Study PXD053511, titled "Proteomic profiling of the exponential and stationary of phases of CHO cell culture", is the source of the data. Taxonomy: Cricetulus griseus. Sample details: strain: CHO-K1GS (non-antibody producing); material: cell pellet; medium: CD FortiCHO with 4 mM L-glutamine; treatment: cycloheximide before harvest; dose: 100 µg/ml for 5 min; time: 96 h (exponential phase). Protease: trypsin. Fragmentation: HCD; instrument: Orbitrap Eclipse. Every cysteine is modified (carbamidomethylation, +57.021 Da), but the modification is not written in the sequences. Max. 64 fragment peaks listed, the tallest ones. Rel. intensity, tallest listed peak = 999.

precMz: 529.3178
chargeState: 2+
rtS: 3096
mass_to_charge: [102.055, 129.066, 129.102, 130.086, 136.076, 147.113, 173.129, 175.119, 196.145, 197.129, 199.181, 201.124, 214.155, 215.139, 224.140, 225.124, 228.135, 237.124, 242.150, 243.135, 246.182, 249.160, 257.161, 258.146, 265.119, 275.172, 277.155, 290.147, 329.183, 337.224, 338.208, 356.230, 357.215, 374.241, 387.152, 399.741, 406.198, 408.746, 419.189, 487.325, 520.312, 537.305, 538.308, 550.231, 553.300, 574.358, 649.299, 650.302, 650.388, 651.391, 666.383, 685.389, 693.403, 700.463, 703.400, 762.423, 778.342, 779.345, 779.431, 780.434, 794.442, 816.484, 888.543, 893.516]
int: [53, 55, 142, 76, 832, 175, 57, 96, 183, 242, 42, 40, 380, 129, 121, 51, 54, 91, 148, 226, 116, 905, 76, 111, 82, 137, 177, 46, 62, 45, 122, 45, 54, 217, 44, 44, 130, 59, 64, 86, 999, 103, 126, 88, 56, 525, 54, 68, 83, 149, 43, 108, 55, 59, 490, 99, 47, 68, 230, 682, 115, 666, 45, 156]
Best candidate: QILESIQVK, probability 0.99
Chemical formula: C47H84N12O15
Theoretical neutral mass: 1056.6179 Da
Precursor error: +3.0 ppm
Matched intensity: 52%
Bond coverage: 7 of 8
Observed mass: 1056.621 Da
Residues the ladder does not order: Q1-I2
Labelled peaks: 147.113 = y1 | 246.182 = y2 | 374.241 = y3 | 487.325 = y4 | 574.358 = y5 | 703.400 = y6 | 816.484 = y7 | 408.746 = y7^2 | 242.150 = b2 | 129.102 = y1-18 | 130.086 = y1-17 | 356.230 = y3-18 | 357.215 = y3-17 | 685.389 = y6-18 | 399.741 = y7-18^2 | 224.140 = b2-18 | 225.124 = b2-17 | 337.224 = b3-18 | 338.208 = b3-17 | 553.300 = b5-18 | 666.383 = b6-18 | 794.442 = b7-18 | 893.516 = b8-18 | 214.155 = a2 | 520.312 = parent-18^2 | 173.129 = internal-SI-28 | 201.124 = internal-SI | 215.139 = internal-LE-28 | 228.135 = internal-QV | 243.135 = internal-LE | 329.183 = internal-SIQ | 102.055 = imm(E)
Another precursor seems to contribute: YIEIYVQK [z=2] - 275.172 = y2 | 277.155 = b2 | 406.198 = b3 | 537.305 = y4 | 650.388 = y5 | 779.431 = y6